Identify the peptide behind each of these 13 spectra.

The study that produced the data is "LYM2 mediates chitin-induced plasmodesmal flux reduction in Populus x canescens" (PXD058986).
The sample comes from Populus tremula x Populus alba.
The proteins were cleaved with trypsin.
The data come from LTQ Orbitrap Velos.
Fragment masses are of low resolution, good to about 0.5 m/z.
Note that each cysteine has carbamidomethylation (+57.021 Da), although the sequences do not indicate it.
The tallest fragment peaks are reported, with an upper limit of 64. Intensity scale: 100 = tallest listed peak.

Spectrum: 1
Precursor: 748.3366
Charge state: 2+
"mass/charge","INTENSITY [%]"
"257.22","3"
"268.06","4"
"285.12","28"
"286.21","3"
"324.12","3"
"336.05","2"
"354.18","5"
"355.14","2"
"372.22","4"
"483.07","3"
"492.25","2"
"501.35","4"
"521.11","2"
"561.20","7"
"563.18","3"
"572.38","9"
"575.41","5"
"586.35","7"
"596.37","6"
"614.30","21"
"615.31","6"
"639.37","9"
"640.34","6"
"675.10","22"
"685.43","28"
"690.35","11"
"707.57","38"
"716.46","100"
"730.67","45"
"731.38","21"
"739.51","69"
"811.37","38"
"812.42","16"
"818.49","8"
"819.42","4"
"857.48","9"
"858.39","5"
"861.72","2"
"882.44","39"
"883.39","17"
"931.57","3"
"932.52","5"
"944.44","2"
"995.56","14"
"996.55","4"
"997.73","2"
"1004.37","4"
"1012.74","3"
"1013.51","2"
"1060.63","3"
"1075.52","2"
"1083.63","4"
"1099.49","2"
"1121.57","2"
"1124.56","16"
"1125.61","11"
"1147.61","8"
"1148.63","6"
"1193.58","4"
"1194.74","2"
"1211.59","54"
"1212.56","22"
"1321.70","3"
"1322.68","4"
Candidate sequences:
#1 FHSEIAGDM[+15.9949]AM[+15.9949]VR	very strong
Calculated mass: 1494.6595 Da; Precursor mass error: -0.6 ppm; Backbone bonds with an ion: 10 of 12
Ions assigned:
492.25: y4
639.37: y5
811.37: y7
882.44: y8
995.56: y9
1124.56: y10
1211.59: y11
675.10: y12²⁺
285.12: b2
372.22: b3
501.35: b4
614.30: b5
685.43: b6
857.48: b8
1004.37: b9
1075.52: b10
1321.70: b12
1193.58: y11-H2O
354.18: b3-H2O
596.37: b5-H2O
586.35: a5
739.51: parent-H2O²⁺
615.31: b5 13C
812.42: y7 13C
858.39: b8 13C
883.39: y8 13C
996.55: y9 13C
1125.61: y10 13C
1194.74: y11-H2O 13C
1212.56: y11 13C

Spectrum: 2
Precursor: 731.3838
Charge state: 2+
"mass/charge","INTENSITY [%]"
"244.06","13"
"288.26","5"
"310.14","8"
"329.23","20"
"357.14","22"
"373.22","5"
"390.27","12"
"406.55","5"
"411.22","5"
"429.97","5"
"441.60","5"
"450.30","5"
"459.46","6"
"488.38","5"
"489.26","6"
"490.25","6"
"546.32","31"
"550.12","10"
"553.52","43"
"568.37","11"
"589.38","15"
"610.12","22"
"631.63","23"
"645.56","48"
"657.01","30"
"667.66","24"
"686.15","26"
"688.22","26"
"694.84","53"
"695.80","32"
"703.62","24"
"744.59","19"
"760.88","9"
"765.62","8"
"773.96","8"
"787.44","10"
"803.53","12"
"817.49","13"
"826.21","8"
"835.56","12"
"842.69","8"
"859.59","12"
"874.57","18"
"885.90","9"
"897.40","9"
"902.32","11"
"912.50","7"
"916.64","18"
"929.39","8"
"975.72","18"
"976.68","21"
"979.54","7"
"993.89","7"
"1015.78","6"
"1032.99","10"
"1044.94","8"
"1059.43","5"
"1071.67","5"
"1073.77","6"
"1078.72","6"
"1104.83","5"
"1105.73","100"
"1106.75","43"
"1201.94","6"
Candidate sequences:
#1 GADIPTYVVGVNEK	very strong
Calculated mass: 1460.7511 Da; Precursor mass error: +1.3 ppm; Backbone bonds with an ion: 8 of 13
Ions assigned:
390.27: y3
489.26: y4
546.32: y5
645.56: y6
744.59: y7
1105.73: y10
553.52: y10²⁺
610.12: y11²⁺
667.66: y12²⁺
244.06: b3
357.14: b4
817.49: b8
916.64: b9
329.23: a4
1106.75: y10 13C

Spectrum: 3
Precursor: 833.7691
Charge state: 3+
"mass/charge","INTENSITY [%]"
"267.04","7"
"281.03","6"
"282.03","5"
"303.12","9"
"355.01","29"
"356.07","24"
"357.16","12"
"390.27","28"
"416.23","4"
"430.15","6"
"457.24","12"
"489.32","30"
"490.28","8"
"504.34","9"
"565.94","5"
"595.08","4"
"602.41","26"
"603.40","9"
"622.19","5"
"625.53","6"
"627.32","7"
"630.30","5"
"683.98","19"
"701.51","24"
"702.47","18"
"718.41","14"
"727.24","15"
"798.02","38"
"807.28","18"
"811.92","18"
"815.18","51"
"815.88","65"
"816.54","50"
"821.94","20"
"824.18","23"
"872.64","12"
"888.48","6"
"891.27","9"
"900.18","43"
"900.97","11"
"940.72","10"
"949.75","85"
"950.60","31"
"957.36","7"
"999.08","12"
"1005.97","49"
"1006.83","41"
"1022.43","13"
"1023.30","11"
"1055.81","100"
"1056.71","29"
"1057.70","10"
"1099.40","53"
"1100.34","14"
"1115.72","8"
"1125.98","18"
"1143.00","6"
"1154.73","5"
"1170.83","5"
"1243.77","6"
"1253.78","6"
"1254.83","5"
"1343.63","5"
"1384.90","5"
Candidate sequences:
#1 LTLEPASGGDQTTLEADVVLVSAGR	strong
Calculated mass: 2498.2864 Da; Precursor mass error: -0.4 ppm; Backbone bonds with an ion: 10 of 24
Ions assigned:
303.12: y3
390.27: y4
489.32: y5
602.41: y6
701.51: y7
1115.72: y11
1022.43: y21²⁺
1143.00: y23²⁺
457.24: b4
625.53: b6
1170.83: b12
1384.90: b14
900.18: b18²⁺
949.75: b19²⁺
1005.97: b20²⁺
1055.81: b21²⁺
1099.40: b22²⁺
1253.78: b13-H2O
627.32: b13-H2O²⁺
683.98: b14-H2O²⁺
891.27: b18-H2O²⁺
940.72: b19-H2O²⁺
490.28: y5 13C
603.40: y6 13C
1254.83: b13-H2O 13C

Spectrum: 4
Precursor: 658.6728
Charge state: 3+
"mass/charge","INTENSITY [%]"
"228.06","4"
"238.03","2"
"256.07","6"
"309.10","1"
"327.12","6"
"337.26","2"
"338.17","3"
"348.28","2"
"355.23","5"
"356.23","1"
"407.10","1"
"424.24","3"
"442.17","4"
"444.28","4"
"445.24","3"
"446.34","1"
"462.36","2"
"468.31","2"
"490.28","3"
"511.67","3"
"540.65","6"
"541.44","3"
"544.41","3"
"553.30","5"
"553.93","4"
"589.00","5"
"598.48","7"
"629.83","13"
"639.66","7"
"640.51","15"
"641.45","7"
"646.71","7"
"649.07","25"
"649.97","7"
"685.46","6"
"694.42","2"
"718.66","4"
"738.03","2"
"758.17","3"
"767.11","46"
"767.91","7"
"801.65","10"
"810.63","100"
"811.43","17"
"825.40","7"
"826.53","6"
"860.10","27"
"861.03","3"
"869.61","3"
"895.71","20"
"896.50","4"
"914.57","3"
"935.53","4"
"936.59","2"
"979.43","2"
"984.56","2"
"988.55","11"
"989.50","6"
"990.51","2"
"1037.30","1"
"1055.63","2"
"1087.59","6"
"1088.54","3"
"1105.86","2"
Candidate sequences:
#1 SPAVSPNTDGIHISASHGVK	very strong
Calculated mass: 1972.9967 Da; Precursor mass error: -0.0 ppm; Backbone bonds with an ion: 12 of 19
Ions assigned:
598.48: y6
685.46: y7
935.53: y9
553.30: y11²⁺
718.66: y14²⁺
767.11: y15²⁺
810.63: y16²⁺
860.10: y17²⁺
895.71: y18²⁺
629.83: y19³⁺
256.07: b3
355.23: b4
442.17: b5
869.61: b9
589.00: b12²⁺
914.57: b19²⁺
801.65: y16-H2O²⁺
424.24: b5-H2O
356.23: b4 13C
936.59: y9 13C

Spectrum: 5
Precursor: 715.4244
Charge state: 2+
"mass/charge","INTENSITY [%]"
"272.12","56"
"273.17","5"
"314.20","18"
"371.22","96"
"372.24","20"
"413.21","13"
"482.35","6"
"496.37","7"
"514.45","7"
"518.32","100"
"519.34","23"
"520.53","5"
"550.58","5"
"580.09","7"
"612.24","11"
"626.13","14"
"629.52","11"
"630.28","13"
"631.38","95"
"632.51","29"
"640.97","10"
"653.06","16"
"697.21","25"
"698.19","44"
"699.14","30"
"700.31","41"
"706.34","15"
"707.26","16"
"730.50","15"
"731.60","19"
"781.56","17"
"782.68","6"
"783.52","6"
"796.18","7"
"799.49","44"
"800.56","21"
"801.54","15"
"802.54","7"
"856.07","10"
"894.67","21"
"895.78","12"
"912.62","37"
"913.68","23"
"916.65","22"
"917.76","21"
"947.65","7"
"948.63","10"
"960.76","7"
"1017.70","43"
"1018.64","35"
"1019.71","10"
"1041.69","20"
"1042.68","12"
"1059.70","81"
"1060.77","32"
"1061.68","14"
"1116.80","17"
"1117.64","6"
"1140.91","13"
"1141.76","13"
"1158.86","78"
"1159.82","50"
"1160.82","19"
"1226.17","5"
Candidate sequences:
#1 SLLVTDAVIFVPR	very strong
Calculated mass: 1428.8341 Da; Precursor mass error: +0.1 ppm; Backbone bonds with an ion: 9 of 12
Ions assigned:
272.12: y2
371.22: y3
518.32: y4
631.38: y5
730.50: y6
916.65: y8
1017.70: y9
1116.80: y10
314.20: b3
413.21: b4
514.45: b5
629.52: b6
700.31: b7
799.49: b8
912.62: b9
1059.70: b10
1158.86: b11
496.37: b5-H2O
781.56: b8-H2O
894.67: b9-H2O
1041.69: b10-H2O
706.34: parent-H2O²⁺
707.26: parent-NH3²⁺
372.24: y3 13C
519.34: y4 13C
632.51: y5 13C
782.68: b8-H2O 13C
800.56: b8 13C
895.78: b9-H2O 13C
913.68: b9 13C
1018.64: y9 13C
1042.68: b10-H2O 13C
1060.77: b10 13C
1117.64: y10 13C
1159.82: b11 13C

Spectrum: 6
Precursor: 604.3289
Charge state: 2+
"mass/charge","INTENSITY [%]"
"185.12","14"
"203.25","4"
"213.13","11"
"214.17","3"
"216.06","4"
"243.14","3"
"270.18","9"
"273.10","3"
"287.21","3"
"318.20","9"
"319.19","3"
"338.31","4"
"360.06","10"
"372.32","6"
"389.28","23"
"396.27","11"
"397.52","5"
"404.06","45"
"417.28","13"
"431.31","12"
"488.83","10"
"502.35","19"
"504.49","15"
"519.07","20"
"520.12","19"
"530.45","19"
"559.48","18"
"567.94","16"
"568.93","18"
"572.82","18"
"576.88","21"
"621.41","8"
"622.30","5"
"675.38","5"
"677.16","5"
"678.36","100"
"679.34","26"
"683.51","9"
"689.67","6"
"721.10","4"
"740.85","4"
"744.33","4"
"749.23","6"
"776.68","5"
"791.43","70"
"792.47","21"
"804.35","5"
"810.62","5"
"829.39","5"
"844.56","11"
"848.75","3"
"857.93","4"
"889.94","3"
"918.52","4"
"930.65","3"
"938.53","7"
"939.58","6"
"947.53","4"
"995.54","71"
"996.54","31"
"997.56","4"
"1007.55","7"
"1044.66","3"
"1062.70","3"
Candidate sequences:
#1 LVGFIGCTNVK	very strong
Calculated mass: 1206.6431 Da; Precursor mass error: +0.1 ppm; Backbone bonds with an ion: 5 of 10
Ions assigned:
621.41: y5
678.36: y6
791.43: y7
396.27: y7²⁺
938.53: y8
995.54: y9
213.13: b2
270.18: b3
417.28: b4
530.45: b5
1044.66: b10-NH3
185.12: a2
389.28: a4
502.35: a5
679.34: y6 13C
792.47: y7 13C
996.54: y9 13C

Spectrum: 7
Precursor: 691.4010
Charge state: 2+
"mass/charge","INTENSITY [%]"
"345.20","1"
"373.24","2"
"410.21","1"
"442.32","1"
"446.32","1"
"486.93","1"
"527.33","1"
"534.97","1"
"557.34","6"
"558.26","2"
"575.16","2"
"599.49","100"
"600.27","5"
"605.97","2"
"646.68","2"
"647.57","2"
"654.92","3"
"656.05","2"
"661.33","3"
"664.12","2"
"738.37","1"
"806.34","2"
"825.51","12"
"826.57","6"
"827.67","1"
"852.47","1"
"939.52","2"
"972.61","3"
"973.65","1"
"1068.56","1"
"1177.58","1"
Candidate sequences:
#1 ALPGAFPGVVAGAVR	strong
Calculated mass: 1380.7878 Da; Precursor mass error: -0.2 ppm; Backbone bonds with an ion: 4 of 14
Ions assigned:
345.20: y3
825.51: y9
972.61: y10
599.49: y13²⁺
557.34: b6
558.26: b6 13C
826.57: y9 13C
973.65: y10 13C

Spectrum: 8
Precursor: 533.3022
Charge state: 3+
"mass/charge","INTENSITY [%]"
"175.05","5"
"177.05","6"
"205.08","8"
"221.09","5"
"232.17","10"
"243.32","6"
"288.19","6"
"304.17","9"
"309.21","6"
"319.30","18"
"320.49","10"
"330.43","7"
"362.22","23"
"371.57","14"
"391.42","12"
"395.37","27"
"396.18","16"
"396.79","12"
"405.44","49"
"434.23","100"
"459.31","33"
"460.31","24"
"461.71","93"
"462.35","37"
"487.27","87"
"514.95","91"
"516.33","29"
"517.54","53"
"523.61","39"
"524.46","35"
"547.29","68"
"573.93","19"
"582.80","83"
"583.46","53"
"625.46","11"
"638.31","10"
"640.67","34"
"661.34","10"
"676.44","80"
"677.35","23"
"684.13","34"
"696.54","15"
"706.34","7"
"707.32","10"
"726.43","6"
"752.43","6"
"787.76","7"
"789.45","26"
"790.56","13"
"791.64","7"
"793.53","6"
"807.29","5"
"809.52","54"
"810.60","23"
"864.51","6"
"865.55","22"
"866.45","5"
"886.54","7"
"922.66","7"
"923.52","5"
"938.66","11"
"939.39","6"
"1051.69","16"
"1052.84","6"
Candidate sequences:
#1 LRPDLTILELDSGR	very strong
Calculated mass: 1596.8835 Da; Precursor mass error: +0.8 ppm; Backbone bonds with an ion: 8 of 13
Ions assigned:
175.05: y1
232.17: y2
319.30: y3
434.23: y4
547.29: y5
676.44: y6
789.45: y7
395.37: y7²⁺
696.54: b6
809.52: b7
405.44: b7²⁺
922.66: b8
461.71: b8²⁺
1051.69: b9
582.80: b10²⁺
640.67: b11²⁺
684.13: b12²⁺
517.54: b9-H2O²⁺
573.93: b10-H2O²⁺
677.35: y6 13C
790.56: y7 13C
810.60: b7 13C
923.52: b8 13C
1052.84: b9 13C

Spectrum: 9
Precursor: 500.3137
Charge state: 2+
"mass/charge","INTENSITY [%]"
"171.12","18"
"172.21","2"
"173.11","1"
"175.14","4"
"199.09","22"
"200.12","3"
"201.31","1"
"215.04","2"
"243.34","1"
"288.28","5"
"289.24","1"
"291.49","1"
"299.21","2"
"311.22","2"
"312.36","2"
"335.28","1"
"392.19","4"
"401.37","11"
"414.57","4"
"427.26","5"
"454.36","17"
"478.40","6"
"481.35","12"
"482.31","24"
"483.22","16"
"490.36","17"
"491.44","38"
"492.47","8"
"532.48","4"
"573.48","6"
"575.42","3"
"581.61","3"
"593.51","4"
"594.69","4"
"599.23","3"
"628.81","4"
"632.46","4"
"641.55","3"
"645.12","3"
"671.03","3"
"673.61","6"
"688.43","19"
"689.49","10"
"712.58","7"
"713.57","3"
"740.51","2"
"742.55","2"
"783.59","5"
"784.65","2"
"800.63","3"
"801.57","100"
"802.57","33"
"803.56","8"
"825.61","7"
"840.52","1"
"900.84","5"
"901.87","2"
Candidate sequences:
#1 VVLDTALIR	very strong
Calculated mass: 998.6124 Da; Precursor mass error: +0.4 ppm; Backbone bonds with an ion: 6 of 8
Ions assigned:
175.14: y1
288.28: y2
401.37: y3
573.48: y5
688.43: y6
801.57: y7
199.09: b2
312.36: b3
427.26: b4
712.58: b7
825.61: b8
454.36: y4-H2O
783.59: y7-H2O
171.12: a2
491.44: parent-H2O²⁺
689.49: y6 13C
713.57: b7 13C
784.65: y7-H2O 13C
802.57: y7 13C

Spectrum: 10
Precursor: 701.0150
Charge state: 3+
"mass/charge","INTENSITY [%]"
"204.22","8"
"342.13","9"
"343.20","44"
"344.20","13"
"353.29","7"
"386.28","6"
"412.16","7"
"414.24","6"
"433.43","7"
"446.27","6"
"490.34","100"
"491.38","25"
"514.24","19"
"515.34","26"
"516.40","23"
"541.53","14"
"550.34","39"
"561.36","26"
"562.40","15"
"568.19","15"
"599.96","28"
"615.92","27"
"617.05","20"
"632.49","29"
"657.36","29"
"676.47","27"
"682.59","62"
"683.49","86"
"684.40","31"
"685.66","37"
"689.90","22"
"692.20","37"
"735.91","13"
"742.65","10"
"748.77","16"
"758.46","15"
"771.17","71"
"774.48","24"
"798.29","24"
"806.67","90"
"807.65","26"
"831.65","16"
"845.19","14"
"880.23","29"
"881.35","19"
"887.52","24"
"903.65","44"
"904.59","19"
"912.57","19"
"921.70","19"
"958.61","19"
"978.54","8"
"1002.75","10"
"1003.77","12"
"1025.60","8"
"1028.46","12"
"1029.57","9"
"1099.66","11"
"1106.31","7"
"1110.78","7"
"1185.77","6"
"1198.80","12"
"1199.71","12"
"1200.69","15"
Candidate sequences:
#1 M[+15.9949]QTSNTSVYAVGDVAAFPVK	strong
Calculated mass: 2100.0198 Da; Precursor mass error: +1.6 ppm; Backbone bonds with an ion: 9 of 19
Ions assigned:
343.20: y3
490.34: y4
561.36: y5
632.49: y6
903.65: y9
1002.75: y10
433.43: b8²⁺
1028.46: b9
1099.66: b10
550.34: b10²⁺
599.96: b11²⁺
685.66: b13²⁺
771.17: b15²⁺
806.67: b16²⁺
880.23: b17²⁺
446.27: b4-H2O
541.53: b10-H2O²⁺
491.38: y4 13C
904.59: y9 13C
1029.57: b9 13C

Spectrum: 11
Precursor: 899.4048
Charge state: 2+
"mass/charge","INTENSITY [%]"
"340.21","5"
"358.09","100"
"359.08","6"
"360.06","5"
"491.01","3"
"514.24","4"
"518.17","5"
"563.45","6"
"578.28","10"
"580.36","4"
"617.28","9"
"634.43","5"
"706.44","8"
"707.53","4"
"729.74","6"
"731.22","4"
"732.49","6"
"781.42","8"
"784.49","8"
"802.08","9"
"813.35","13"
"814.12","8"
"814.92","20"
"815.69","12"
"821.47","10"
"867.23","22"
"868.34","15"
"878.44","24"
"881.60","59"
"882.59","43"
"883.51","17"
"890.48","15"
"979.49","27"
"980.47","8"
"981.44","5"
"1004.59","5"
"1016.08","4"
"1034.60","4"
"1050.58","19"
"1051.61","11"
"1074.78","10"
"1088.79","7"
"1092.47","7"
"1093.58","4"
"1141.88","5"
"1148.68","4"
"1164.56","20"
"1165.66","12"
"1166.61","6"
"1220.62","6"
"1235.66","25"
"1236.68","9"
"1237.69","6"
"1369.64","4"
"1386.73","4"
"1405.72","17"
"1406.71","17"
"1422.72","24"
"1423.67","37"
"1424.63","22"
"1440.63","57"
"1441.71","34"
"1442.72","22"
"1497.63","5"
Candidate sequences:
#1 TAENFANATGDQGYPGGK	very strong
Calculated mass: 1796.7966 Da; Precursor mass error: -0.8 ppm; Backbone bonds with an ion: 10 of 17
Ions assigned:
358.09: y4
578.28: y6
706.44: y7
821.47: y8
878.44: y9
979.49: y10
1050.58: y11
1164.56: y12
1235.66: y13
813.35: y16²⁺
634.43: b6
1092.47: b11
1220.62: b12
1440.63: b14
340.21: y4-H2O
617.28: b6-NH3
731.22: b7-NH3
1422.72: b14-H2O
1423.67: b14-NH3
890.48: parent-H2O²⁺
359.08: y4 13C
707.53: y7 13C
980.47: y10 13C
1051.61: y11 13C
1093.58: b11 13C
1165.66: y12 13C
1236.68: y13 13C
1424.63: b14-NH3 13C
1441.71: b14 13C

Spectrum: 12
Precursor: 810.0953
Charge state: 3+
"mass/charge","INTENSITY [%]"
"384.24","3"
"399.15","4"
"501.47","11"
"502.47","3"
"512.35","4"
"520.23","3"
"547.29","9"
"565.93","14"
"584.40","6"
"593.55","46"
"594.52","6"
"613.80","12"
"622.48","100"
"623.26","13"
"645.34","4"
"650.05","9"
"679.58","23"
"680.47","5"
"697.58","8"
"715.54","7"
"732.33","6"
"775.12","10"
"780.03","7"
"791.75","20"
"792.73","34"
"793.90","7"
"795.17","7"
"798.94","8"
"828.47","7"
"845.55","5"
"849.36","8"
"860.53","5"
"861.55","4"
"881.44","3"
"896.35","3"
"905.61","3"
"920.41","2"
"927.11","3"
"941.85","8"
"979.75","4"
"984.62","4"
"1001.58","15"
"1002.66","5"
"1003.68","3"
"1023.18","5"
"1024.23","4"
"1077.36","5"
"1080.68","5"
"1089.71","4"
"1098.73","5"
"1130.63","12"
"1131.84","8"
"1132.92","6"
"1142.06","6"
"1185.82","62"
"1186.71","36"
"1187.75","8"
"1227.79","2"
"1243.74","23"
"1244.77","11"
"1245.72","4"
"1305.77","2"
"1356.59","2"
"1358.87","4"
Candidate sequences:
#1 VGINYGQLGNNLPSPSESVELLK	strong
Calculated mass: 2427.2646 Da; Precursor mass error: -0.2 ppm; Backbone bonds with an ion: 7 of 22
Ions assigned:
1001.58: y9
501.47: y9²⁺
1185.82: y11
593.55: y11²⁺
650.05: y12²⁺
792.73: y15²⁺
849.36: y16²⁺
941.85: y18²⁺
1023.18: y19²⁺
384.24: b4
547.29: b5
732.33: b7
845.55: b8
1130.63: b11
565.93: b11²⁺
1243.74: b12
622.48: b12²⁺
984.62: y9-NH3
828.47: b8-NH3
1002.66: y9 13C
1186.71: y11 13C
1244.77: b12 13C

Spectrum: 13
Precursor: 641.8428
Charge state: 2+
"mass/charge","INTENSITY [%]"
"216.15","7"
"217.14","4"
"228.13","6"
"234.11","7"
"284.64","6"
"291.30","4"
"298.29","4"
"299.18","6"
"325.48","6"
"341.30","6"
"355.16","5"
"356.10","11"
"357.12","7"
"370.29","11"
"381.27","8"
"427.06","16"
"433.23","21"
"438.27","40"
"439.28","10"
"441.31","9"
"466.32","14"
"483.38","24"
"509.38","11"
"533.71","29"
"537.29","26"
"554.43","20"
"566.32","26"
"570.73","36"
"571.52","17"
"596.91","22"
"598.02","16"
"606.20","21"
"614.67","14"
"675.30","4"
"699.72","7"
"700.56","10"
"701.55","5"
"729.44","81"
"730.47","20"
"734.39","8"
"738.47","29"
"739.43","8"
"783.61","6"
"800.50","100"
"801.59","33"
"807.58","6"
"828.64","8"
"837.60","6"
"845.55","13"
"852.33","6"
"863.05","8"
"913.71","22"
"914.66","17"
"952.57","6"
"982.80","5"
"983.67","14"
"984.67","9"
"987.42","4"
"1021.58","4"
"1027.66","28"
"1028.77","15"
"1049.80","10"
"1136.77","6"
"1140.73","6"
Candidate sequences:
#1 AALNLAYQGFSK	very strong
Calculated mass: 1281.6717 Da; Precursor mass error: -0.5 ppm; Backbone bonds with an ion: 10 of 11
Ions assigned:
234.11: y2
381.27: y3
438.27: y4
566.32: y5
729.44: y6
800.50: y7
913.71: y8
1027.66: y9
1140.73: y10
570.73: y10²⁺
370.29: b4
483.38: b5
554.43: b6
845.55: b8
1136.77: b11
216.15: y2-H2O
466.32: b5-NH3
537.29: b6-NH3
228.13: a3
1021.58: a10
439.28: y4 13C
730.47: y6 13C
801.59: y7 13C
1028.77: y9 13C